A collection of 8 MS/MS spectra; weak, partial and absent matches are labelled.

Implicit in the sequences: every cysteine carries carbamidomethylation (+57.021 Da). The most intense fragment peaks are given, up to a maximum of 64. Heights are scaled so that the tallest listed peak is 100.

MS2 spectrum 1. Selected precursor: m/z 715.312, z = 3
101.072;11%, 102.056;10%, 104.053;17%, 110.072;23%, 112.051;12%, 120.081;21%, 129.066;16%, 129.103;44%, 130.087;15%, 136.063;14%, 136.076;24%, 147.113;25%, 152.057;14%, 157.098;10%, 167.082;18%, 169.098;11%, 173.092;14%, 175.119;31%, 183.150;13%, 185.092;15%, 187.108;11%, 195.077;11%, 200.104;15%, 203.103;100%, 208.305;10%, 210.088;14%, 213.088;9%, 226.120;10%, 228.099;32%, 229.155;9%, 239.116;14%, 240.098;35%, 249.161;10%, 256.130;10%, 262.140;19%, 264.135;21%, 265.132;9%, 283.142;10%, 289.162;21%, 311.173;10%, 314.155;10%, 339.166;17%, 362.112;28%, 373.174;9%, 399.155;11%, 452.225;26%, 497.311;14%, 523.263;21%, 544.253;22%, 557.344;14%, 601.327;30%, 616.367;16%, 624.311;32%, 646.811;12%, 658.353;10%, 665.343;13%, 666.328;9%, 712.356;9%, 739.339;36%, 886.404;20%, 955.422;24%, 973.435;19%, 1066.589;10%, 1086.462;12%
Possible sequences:
1) QQVAES[+79.9663]EPDDHVQPLEDK [possible, 60%]
2) another sequence or form [possible, 40%]
Neutral mass: 2142.914 Da
Peaks accounted for: 129.103 -> y1-H2O, 240.098 -> b2-NH3, 601.327 -> y5, 147.113 -> y1, 110.072 -> imm. H, 262.140 -> y2, 339.166 -> b3-NH3, 130.087 -> y1-NH3, 239.116 -> b2-H2O, 646.811 -> y11^2, 101.072 -> a1, 102.056 -> imm. E, 373.174 -> y3-H2O, 712.356 -> y6-NH3

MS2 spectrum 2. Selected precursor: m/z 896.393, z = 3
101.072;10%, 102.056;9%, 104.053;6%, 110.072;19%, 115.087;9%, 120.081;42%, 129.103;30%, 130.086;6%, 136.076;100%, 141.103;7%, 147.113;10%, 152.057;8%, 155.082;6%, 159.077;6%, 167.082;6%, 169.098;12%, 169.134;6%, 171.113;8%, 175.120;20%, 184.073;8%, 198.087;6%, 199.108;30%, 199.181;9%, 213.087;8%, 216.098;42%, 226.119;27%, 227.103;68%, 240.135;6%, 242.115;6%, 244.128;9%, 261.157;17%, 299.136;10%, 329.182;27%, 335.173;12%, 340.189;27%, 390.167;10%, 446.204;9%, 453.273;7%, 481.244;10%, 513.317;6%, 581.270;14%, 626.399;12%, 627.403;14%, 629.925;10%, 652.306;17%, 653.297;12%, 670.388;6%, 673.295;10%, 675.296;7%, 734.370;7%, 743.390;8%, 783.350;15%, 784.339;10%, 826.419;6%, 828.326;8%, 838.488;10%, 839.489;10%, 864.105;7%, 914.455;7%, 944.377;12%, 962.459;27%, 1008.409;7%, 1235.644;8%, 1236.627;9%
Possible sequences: no reliable match
Neutral mass: 2686.157 Da

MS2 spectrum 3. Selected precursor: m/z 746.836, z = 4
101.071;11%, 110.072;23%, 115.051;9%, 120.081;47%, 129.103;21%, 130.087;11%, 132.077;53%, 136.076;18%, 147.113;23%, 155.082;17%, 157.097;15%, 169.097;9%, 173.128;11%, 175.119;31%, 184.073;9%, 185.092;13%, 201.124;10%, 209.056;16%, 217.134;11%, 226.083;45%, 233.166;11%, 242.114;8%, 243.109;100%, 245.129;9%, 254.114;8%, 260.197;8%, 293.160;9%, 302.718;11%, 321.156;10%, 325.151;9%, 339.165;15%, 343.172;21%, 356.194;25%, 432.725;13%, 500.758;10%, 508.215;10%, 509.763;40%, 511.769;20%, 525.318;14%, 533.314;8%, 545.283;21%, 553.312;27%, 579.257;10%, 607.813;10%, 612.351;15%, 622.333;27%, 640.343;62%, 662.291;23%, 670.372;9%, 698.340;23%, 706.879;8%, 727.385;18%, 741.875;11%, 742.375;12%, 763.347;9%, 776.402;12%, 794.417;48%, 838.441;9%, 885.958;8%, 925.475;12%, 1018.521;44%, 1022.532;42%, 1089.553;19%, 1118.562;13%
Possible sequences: no reliable match
Neutral mass: 2983.315 Da

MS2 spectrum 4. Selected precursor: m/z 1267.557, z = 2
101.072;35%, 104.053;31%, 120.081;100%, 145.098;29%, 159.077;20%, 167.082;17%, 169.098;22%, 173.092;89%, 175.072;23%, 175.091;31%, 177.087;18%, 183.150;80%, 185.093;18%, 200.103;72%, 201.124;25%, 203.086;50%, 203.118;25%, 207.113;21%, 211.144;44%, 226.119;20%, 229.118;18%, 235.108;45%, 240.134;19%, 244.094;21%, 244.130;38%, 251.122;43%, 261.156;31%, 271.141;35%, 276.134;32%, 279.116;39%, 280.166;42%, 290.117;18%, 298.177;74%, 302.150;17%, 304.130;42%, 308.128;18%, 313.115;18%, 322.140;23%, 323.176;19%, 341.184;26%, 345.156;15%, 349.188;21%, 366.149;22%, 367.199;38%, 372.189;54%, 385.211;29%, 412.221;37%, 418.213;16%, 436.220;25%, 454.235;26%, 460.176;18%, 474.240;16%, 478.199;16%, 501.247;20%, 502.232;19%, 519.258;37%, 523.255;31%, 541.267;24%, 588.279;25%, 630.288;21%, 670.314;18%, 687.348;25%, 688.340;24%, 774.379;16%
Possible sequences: unidentified
Neutral mass: 2533.099 Da

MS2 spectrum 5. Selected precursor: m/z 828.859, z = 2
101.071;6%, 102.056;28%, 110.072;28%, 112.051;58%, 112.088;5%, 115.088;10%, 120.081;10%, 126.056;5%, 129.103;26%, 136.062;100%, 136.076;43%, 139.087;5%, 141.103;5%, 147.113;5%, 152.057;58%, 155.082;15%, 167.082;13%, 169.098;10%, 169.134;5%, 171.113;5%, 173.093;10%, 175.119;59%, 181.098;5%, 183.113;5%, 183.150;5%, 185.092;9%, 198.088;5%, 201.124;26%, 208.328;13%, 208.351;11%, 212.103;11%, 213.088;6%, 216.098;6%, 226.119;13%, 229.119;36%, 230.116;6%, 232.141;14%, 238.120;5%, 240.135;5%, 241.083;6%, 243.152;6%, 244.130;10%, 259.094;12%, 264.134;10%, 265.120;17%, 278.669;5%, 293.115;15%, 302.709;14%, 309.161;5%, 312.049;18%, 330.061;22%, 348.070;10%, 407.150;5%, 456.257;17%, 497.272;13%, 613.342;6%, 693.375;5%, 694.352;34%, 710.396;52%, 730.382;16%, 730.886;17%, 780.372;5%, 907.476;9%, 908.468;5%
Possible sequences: none found
Neutral mass: 1655.703 Da

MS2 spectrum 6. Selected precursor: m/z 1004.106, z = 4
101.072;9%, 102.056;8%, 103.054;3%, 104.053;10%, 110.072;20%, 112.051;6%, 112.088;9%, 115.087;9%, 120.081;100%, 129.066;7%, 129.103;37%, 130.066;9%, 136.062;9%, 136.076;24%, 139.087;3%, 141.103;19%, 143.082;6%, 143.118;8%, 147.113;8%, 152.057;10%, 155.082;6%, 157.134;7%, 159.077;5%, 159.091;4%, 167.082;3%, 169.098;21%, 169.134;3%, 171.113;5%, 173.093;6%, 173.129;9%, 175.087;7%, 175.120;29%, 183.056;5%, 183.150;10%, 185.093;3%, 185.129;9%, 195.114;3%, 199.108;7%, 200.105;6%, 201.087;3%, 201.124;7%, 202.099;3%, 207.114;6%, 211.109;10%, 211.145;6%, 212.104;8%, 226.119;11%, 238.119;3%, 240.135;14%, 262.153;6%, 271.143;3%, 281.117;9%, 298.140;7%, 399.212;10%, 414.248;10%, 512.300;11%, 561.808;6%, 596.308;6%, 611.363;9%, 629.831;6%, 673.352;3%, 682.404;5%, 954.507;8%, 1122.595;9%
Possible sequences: not identified
Neutral mass: 4012.395 Da

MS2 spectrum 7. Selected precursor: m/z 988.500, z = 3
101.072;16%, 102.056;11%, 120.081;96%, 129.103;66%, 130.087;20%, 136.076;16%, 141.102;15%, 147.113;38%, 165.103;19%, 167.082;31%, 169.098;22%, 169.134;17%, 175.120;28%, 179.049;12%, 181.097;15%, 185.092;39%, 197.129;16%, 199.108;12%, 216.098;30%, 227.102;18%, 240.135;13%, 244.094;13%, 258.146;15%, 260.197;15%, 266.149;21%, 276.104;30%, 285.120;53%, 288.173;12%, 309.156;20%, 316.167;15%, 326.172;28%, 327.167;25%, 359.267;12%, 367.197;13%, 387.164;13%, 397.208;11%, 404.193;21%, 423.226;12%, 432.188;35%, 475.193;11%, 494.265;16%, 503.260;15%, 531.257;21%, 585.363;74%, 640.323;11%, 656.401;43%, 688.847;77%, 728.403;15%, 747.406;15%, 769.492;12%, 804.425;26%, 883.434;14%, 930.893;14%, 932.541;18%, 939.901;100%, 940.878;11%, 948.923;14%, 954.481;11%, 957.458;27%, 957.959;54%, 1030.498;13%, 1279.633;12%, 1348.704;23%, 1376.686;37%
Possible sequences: no peptide assigned
Neutral mass: 2962.478 Da

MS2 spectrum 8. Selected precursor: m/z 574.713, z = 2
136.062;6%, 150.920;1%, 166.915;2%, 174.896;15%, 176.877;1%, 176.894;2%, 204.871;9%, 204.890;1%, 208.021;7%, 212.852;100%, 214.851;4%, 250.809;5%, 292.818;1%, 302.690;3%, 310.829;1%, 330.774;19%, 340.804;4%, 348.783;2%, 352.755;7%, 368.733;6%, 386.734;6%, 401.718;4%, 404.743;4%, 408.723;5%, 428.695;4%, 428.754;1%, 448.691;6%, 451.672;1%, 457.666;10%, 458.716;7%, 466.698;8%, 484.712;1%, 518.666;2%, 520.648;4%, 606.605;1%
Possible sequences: no peptide assigned
Neutral mass: 1147.411 Da

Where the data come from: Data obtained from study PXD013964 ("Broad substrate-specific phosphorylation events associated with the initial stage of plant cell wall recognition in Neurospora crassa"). The sample material stems from Neurospora crassa. Protein cleavage by trypsin. Acquisition was done on Q Exactive.